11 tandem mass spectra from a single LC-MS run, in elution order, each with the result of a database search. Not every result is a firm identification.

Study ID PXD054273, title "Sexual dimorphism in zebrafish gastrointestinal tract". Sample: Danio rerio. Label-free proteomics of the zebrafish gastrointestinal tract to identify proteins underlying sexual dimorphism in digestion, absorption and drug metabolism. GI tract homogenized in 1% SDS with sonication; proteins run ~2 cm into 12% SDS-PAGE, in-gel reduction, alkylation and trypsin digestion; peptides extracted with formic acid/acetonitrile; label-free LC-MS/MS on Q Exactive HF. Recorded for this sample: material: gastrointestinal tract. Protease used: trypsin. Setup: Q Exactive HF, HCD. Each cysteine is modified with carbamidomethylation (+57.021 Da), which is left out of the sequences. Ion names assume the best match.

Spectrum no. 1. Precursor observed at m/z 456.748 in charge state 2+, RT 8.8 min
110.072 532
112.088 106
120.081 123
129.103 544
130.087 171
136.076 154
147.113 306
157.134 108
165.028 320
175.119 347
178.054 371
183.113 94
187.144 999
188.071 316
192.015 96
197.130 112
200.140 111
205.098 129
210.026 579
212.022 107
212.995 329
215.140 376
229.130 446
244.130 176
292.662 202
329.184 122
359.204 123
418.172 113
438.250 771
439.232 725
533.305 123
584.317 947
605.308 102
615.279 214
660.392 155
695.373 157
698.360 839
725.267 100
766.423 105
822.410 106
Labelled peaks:
y1 +R 175.119
y3 +SP 359.204
y5 +PQ 584.317
y5++ 292.662
y6 +N 698.360
b2 +TL 215.140
b3 +N 329.184
b2-H2O 197.130
a2 187.144
R-NH3 immonium 112.088
Best hit: TLNPQSPR - 0.65
Observed mass: 911.481 Da

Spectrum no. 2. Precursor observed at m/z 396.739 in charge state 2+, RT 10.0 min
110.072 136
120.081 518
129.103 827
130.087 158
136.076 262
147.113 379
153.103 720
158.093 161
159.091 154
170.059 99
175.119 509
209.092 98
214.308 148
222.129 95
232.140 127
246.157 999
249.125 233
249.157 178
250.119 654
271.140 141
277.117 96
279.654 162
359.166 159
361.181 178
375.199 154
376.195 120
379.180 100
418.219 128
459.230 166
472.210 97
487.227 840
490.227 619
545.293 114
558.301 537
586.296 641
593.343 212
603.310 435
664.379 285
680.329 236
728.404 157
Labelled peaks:
y1 +R 175.119
y2 +G 232.140
y5 +FLT 593.343
y6 +A 664.379
y1-NH3 158.093
F immonium 120.081
Best hit: KAFLTGR - 0.80
Observed mass: 791.463 Da

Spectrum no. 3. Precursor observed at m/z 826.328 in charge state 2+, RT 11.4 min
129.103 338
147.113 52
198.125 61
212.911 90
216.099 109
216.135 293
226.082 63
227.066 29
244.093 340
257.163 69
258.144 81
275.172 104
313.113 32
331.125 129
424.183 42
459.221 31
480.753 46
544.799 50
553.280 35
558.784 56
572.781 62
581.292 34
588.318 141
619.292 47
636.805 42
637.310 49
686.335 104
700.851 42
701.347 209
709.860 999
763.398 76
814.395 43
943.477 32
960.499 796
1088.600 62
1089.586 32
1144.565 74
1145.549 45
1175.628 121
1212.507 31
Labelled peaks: none made
Best hit: no peptide assigned
Observed mass: 1650.641 Da

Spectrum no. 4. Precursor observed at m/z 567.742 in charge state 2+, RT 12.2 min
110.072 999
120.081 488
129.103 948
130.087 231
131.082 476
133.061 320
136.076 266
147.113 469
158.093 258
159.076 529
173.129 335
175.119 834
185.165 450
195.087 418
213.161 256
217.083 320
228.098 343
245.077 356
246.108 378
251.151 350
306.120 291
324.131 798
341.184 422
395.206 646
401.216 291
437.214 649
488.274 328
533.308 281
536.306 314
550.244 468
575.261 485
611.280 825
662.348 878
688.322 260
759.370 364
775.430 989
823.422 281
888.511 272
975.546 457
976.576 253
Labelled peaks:
y1 +R 175.119
y3 +PE 401.216
y6 +ATD 688.322
y7 +A 759.370
b2 +DE 245.077
y1-NH3 158.093
a2 217.083
Best hit: DEMAATDPER - 0.85
Chemical formula: C44H71N13O20S
Calculated monoisotopic mass: 1133.4659 Da
Explained intensity: 14%
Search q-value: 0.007
Observed mass: 1133.469 Da

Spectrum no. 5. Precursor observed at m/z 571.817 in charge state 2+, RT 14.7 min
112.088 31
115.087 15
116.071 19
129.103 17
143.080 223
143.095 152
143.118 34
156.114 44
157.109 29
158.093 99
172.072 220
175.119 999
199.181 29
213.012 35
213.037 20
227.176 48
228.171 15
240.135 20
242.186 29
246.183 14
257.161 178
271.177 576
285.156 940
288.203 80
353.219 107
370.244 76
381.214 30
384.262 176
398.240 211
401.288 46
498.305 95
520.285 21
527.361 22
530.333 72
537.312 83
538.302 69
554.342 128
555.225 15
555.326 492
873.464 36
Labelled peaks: none made
Best hit: no reliable match
Observed mass: 1141.619 Da

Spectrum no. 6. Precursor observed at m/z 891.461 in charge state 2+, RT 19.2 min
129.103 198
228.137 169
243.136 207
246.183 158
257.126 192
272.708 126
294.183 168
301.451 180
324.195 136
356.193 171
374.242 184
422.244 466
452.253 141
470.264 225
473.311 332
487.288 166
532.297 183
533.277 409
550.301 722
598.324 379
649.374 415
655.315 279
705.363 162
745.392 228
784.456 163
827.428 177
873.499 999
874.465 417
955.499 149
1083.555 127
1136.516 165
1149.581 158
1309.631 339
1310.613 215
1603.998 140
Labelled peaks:
y2 +VK 246.183
y3 +Q 374.242
y4 +V 473.311
y7 +PVD 784.456
b12 1309.631
b12++ 655.315
y1-H2O 129.103
Best hit: IQAQDRDGNPVDVQVK - 0.75
Observed mass: 1780.907 Da

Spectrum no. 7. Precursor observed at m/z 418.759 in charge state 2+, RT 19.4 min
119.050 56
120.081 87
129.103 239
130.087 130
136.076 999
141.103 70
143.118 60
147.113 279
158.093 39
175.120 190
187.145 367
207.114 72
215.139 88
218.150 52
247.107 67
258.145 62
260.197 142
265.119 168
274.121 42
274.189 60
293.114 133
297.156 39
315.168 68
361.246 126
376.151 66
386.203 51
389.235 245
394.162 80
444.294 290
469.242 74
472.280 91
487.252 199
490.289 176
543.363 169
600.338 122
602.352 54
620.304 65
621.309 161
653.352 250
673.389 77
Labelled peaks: none made
Best hit: none found
Observed mass: 835.503 Da

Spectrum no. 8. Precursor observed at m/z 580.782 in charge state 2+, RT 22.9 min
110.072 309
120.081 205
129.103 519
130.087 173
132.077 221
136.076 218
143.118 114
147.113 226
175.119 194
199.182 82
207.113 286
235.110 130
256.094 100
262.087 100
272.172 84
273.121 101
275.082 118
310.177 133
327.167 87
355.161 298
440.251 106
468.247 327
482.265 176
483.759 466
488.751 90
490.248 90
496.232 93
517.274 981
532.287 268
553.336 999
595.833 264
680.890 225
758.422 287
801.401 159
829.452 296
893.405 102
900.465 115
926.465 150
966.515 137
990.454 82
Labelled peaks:
y1 +K 147.113
y8 926.465
b2 +SF 235.110
y1-H2O 129.103
y1-NH3 130.087
a2 207.113
F immonium 120.081
Y immonium 136.076
Best hit: SFSQSSYLNK - 0.40
Observed mass: 1159.549 Da

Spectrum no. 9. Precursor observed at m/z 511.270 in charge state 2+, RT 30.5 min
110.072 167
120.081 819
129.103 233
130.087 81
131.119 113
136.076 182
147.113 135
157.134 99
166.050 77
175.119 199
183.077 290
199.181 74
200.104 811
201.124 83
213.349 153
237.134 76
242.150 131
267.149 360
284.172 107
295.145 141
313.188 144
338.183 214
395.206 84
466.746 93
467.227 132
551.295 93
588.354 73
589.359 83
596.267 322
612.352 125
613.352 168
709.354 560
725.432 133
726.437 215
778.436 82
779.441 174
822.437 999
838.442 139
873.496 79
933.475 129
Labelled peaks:
y1 +R 175.119
y2 +Y 338.183
y3 +E 467.227
y4 +E 596.267
y5 +L 709.354
y6 +L 822.437
b2 +AQ 200.104
b3 +L 313.188
y7-NH3 933.475
y7-H2O++ 466.746
b2-NH3 183.077
int. QL 242.150
Y immonium 136.076
Best hit: AQLLEEYR - 0.98
Chemical formula: C45H72N12O15
Calculated monoisotopic mass: 1020.5240 Da
Explained intensity: 50%
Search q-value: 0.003
Observed mass: 1020.525 Da

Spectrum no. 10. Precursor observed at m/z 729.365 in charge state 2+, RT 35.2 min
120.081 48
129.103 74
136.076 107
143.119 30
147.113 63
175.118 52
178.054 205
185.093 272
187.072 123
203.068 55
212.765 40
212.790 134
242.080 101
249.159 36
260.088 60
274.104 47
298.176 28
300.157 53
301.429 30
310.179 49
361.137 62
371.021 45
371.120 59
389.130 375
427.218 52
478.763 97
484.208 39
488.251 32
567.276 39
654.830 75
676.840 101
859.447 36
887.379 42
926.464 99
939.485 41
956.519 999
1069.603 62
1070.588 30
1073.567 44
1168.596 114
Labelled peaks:
y1 +R 175.118
y8 956.519
y8++ 478.763
y9 +I 1069.603
b2 +DS 203.068
b3 +G 260.088
b4 +E 389.130
y8-NH3 939.485
b3-H2O 242.080
b4-H2O 371.120
b5-H2O 484.208
a4 361.137
int. PS 185.093
int. GE 187.072
int. SGE 274.104
int. IPS 298.176
int. GEI 300.157
int. EIPS 427.218
Best hit: DSGEIPSNEQIIR - 0.98
Chemical formula: C60H100N18O24
Calculated monoisotopic mass: 1456.7158 Da
Explained intensity: 64%
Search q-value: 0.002
Observed mass: 1456.715 Da

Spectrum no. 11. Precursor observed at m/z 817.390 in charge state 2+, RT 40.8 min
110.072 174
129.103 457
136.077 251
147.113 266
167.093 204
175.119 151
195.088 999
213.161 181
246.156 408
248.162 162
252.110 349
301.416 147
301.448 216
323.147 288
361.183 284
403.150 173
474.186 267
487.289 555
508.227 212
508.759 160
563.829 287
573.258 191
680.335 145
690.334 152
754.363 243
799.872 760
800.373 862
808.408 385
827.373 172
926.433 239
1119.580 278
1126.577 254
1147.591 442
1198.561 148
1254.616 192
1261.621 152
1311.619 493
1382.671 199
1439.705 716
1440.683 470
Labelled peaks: none made
Best hit: no peptide assigned
Observed mass: 1632.765 Da